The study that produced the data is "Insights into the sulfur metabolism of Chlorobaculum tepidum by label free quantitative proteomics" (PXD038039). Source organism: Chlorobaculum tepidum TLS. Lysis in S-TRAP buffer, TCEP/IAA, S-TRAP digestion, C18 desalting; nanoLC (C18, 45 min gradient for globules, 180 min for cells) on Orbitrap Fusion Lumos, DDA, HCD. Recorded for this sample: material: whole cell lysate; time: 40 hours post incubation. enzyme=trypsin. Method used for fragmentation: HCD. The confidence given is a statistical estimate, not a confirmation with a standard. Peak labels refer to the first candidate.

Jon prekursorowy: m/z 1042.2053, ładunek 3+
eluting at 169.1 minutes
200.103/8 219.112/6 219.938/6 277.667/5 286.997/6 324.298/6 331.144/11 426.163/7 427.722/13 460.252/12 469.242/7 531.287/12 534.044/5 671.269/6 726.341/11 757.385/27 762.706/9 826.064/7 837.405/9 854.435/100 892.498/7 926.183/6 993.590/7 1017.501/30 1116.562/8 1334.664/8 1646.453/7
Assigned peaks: int AQ (200.103), int AF (219.112), b3 (331.144), int FDY (426.163), y8++ (427.722), y4 (460.252), y5 (531.287), y7 (757.385), y8-NH3 (837.405), y8 (854.435), y9 (1017.501), y10 (1116.562), y12 (1334.664)
Likeliest peptide: MAQFDYLINRPLTVQAFVYPPEAGQQK, probability 90%
Mass error: +2.8 ppm; Explained intensity: 73%; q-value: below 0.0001; Protein: Citrate lyase, subunit2 (CT1088, Q8KDG2); Location: 26-52; Protein's organism: Chlorobaculum tepidum; Measured neutral mass: 3123.594 Da; Order taken from the database: M1-Q3, F4-Q15, A16-F17, P21-E22, G24-K27